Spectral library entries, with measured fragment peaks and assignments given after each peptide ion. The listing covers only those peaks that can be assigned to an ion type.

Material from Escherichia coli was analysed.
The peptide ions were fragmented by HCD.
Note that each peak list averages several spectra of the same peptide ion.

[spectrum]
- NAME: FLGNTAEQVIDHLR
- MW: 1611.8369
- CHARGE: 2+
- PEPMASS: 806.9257
(101.071 13) = imm(Q);
(102.055 7) = imm(E);
(110.072 21) = imm(H);
(120.081 100) = imm(F);
(143.118 13) = internal LG-CO;
(171.113 20) = internal LG;
(175.119 44) = y1;
(185.165 12) = internal VI-CO;
(200.139 8) = internal QV-CO;
(201.087 7) = internal AE;
(201.123 14) = internal ID-CO;
(213.159 6) = internal VI;
(216.098 12) = internal NT;
(228.134 10) = internal QV;
(229.118 13) = internal ID;
(233.165 88) = a2;
(255.110 10) = internal GNT-H2O;
(261.160 39) = b2;
(273.118 15) = internal GNT;
(285.158 9) = internal LGN;
(288.203 14) = y2;
(318.181 13) = b3;
(425.262 73) = y3;
(540.291 39) = y4;
(653.373 46) = y5;
(668.336 13) = y12-NH3(2+);
(676.851 25) = y12(2+);
(752.443 31) = y6;
(798.414 15) = prec-NH3(2+);
(863.479 14) = y7-NH3;
(880.500 37) = y7;
(991.527 10) = y8-H2O;
(1009.542 56) = y8;
(1080.581 56) = y9;
(1181.630 24) = y10;
(1352.693 42) = y12
Reliability: confident